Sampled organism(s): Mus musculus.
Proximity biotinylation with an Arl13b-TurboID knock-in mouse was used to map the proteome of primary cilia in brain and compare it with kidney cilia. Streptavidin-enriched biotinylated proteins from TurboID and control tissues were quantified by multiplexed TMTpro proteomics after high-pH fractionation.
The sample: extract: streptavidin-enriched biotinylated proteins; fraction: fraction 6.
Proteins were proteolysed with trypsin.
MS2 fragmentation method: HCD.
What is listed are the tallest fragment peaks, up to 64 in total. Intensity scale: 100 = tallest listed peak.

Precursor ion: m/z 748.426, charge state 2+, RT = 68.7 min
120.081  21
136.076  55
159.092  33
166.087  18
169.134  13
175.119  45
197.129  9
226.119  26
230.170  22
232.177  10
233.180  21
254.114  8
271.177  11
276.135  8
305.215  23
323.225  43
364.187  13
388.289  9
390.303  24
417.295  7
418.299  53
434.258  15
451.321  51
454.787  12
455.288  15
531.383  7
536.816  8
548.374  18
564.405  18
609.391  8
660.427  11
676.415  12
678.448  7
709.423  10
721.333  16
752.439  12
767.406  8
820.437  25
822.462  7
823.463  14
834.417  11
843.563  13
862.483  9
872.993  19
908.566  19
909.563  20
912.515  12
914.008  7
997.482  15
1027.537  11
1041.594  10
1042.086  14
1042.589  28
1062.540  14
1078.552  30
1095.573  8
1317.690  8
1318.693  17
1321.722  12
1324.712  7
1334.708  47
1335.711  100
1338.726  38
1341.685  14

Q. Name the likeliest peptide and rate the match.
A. (+304.21)-LSEGEFQLIR
ID confidence: 98%

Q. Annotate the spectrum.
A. 175.119 y1, 676.415 y5, 862.483 y7, 1078.552 y9, 418.299 b1, 820.437 b5, 1095.573 b7, 1321.722 b9, 271.177 y2-NH3, 390.303 a1, 120.081 F immonium, 305.215 intact tag

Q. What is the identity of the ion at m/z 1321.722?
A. At m/z 1321.722: b9, corresponding to the first 9 residues (LSEGEFQLI), charge 1+.